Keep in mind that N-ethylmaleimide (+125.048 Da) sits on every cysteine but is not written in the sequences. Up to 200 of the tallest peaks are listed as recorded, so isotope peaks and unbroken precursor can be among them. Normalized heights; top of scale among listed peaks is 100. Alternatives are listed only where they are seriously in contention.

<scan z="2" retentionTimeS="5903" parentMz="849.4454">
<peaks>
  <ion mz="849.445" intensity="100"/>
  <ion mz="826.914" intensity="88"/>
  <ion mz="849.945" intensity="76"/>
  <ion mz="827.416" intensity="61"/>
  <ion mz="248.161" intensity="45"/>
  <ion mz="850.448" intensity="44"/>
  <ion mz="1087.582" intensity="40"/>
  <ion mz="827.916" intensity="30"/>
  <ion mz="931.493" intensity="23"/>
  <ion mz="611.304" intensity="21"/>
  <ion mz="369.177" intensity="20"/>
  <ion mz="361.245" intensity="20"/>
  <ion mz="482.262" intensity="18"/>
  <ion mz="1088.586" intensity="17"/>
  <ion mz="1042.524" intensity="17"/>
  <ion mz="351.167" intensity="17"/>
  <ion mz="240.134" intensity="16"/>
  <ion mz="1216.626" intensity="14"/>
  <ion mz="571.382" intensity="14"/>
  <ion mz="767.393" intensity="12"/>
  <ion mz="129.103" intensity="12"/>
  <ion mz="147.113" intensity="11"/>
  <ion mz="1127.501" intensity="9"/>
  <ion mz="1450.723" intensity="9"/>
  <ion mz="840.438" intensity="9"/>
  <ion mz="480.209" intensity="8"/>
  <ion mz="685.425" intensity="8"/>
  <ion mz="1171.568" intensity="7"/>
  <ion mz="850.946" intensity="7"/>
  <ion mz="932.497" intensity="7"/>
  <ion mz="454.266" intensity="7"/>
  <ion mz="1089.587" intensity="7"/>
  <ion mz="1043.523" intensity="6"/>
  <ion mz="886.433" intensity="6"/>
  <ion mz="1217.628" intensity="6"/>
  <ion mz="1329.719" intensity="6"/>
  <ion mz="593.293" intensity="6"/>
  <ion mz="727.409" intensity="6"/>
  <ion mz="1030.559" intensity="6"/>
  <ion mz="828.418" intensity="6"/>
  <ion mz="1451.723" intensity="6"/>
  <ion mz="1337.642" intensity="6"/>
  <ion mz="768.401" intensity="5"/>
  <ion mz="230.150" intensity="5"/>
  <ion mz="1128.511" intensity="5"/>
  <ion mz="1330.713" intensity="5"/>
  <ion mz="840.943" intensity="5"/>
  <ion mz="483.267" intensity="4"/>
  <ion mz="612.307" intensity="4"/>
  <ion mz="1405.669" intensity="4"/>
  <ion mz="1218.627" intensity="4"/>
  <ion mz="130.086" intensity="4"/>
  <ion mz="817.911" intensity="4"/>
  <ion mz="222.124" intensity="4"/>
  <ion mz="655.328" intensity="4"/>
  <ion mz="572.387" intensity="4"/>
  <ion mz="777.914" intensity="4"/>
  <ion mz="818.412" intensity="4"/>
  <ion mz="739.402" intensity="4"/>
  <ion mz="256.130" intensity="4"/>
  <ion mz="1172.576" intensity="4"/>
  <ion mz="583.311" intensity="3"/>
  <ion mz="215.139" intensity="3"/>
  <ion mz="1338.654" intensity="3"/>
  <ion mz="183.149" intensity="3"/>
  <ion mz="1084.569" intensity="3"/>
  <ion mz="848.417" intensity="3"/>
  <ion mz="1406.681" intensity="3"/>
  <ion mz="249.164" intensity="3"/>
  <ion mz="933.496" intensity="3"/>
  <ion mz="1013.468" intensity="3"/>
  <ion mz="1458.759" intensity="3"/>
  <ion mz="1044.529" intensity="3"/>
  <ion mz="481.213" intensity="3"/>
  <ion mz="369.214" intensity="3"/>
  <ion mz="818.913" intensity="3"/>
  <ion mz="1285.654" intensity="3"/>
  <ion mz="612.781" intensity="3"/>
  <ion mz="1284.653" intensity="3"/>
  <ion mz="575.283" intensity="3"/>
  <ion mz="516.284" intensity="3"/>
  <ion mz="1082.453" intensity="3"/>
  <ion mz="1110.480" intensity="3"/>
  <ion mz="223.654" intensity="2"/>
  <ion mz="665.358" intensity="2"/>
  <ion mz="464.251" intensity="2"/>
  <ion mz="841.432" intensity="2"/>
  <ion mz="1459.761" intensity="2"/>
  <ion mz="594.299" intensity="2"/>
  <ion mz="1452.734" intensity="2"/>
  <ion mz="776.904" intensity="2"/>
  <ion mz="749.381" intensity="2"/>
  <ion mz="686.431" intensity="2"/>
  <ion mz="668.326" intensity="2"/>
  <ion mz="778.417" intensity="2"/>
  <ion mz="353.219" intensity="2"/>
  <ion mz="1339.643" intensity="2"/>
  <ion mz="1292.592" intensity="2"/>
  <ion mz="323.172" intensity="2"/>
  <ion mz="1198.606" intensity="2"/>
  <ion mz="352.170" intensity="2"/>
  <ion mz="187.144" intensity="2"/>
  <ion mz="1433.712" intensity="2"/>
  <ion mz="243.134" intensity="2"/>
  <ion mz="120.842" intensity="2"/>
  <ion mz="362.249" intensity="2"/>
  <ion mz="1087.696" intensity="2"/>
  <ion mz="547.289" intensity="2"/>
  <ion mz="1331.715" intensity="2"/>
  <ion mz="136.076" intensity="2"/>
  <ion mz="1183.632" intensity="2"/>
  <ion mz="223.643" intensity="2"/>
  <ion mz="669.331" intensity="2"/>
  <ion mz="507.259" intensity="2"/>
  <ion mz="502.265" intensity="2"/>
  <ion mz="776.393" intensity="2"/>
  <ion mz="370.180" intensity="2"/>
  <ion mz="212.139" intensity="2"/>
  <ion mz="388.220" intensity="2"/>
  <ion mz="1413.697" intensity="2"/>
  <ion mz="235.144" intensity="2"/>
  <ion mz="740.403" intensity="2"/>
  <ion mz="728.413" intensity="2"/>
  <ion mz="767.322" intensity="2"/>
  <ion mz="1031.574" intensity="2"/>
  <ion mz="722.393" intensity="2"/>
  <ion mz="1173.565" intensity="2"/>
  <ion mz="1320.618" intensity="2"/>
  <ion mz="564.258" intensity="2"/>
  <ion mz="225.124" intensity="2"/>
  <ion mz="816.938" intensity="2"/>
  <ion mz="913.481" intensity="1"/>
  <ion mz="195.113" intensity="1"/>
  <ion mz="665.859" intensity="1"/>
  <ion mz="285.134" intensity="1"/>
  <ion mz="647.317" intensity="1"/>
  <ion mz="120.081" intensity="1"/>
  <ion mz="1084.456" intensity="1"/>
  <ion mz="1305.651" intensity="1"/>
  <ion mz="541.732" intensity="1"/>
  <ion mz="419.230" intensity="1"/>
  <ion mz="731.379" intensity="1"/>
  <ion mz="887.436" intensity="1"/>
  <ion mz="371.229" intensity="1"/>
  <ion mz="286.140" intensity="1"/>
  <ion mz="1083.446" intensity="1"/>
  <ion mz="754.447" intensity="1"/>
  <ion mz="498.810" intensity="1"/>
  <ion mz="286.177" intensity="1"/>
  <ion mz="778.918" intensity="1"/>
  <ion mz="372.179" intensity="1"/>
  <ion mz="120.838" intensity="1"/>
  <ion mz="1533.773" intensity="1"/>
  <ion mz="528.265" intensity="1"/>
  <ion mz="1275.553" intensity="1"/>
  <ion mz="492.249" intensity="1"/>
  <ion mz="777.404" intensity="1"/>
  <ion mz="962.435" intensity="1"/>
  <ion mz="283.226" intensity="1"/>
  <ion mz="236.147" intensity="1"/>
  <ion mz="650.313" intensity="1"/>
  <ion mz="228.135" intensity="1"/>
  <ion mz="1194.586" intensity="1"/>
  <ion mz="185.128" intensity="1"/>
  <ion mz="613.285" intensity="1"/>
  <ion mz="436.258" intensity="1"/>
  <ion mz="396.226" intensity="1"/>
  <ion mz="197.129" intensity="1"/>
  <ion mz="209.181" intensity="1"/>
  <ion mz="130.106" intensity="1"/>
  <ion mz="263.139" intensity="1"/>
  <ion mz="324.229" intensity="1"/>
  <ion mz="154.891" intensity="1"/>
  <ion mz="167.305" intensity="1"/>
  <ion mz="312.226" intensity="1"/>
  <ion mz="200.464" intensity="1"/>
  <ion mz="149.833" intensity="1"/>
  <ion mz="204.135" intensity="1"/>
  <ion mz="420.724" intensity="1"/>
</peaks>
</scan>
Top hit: Q[Deamidated]KELEGVCNPIITK
Certainty: 0.98
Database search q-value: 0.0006
Measured neutral mass: 1696.876 Da
Order not fixed by the main ion series: Q1-L4, E5-V7
Explained peaks: y_1-H2O 129.103; y_1-NH3 130.086; y_1-H2O isotope 130.106; y_1 147.113; a_2 230.150; b_2-H2O 240.134; y_2 248.161; y_2 isotope 249.164; EGV internal 286.140; PII internal 324.229; KEL-H2O internal 353.219; y_3 361.245; y_3 isotope 362.249; b_3-H2O 369.177; b_3-H2O isotope 370.180; KEL internal 371.229; ELE internal 372.179; b_4-H2O 482.262; b_4-H2O isotope 483.267; b_9++ 564.258; y_5 571.382; y_5 isotope 572.387; b_5-H2O 611.304; b_5-H2O isotope 612.307; b_10++ 612.781; b_10++ isotope 613.285; b_6-H2O 668.326; b_6-H2O isotope 669.331; y_6 685.425; y_6 isotope 686.431; b_7-H2O 767.393; b_7-H2O isotope 768.401; b_13++ 776.393; p-H2O++ 840.438; p-H2O++ isotope 840.943; p++ 849.445; p++ isotope 849.945; p++ 2nd isotope 850.448; p++ 3rd isotope 850.946; y_7 913.481; b_8 1013.468; b_9-NH3 1110.480; b_9 1127.501; b_9 isotope 1128.511; y_10 1198.606; b_11-NH3 1320.618; b_11 1337.642; b_11 isotope 1338.654; b_12 1450.723; b_12 isotope 1451.723; b_12 2nd isotope 1452.734; b_13-H2O 1533.773

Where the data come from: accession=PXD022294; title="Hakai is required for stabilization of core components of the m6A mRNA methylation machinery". Sampled organism(s): Drosophila melanogaster. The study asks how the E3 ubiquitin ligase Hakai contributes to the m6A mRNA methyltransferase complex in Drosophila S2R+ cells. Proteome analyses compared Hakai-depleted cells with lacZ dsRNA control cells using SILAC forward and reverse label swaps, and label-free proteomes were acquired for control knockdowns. Sample conditions: strain: S2R+; material: cells; silac mix: Hakai knockdown (heavy) vs lacZ control knockdown (light), forward. Digested with trypsin. Acquisition details: instrument Q Exactive Plus, fragmentation HCD.